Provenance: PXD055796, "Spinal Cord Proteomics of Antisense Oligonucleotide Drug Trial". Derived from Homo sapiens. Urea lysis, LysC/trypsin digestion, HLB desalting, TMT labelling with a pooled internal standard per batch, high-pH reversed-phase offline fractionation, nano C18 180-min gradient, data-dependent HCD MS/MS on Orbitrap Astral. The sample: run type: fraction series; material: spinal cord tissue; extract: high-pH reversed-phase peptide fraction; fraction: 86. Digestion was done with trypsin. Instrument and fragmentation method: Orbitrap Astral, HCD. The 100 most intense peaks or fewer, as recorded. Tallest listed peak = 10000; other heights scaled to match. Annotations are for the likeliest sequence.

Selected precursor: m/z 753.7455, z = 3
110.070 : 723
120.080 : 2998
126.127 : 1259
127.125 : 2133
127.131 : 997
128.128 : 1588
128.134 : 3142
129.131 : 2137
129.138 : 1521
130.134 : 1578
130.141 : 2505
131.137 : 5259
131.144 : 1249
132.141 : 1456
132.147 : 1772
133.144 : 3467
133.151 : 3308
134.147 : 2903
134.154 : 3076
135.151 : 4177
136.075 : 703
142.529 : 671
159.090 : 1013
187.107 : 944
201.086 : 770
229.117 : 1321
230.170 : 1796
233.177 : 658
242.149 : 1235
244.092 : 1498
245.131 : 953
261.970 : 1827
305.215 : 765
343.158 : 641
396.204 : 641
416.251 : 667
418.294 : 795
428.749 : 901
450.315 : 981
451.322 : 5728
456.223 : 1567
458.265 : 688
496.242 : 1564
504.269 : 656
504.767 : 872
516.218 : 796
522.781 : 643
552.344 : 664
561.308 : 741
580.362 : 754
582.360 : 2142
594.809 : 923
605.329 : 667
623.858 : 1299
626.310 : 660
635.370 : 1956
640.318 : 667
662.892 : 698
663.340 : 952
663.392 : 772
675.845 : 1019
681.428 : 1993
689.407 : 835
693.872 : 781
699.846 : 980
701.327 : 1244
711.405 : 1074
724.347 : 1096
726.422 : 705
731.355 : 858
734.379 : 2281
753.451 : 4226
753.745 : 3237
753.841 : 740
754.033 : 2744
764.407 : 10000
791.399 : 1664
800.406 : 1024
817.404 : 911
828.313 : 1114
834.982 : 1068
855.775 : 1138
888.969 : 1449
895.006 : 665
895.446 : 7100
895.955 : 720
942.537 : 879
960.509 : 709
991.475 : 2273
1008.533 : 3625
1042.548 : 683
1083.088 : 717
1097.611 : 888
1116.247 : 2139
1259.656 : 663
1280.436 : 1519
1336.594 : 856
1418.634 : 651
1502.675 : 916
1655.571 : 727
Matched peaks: 451.322: y1 | 582.360: y2 | 681.428: y3 | 635.370: b4 | 764.407: b5 | 895.446: b6 | 1008.533: b7 | 753.745: precursor 3+ | 343.158: int QDV | 305.215: cleaved tag | 126.127: reporter | 127.125: reporter | 127.131: reporter | 128.128: reporter | 128.134: reporter | 129.131: reporter | 129.138: reporter | 130.134: reporter | 130.141: reporter | 131.137: reporter | 131.144: reporter | 132.141: reporter | 132.147: reporter | 133.144: reporter | 133.151: reporter | 134.147: reporter | 134.154: reporter | 135.151: reporter
Sequence: [+304.2071]-GSSVEMLQDVIDVMK[+304.2071]
Conf.: confident, 99%
Modified residues: a TMTpro tag on the N-terminus and a TMTpro tag on K15; Elemental formula: C85[13C]14H169N19[15N]4O31S2; Precursor mass error: -0.0 ppm; Bonds covered: 7 of 14; Species: Homo sapiens; Measured neutral mass: 2258.215 Da; Order taken from the database: G1-V4, Q8-D12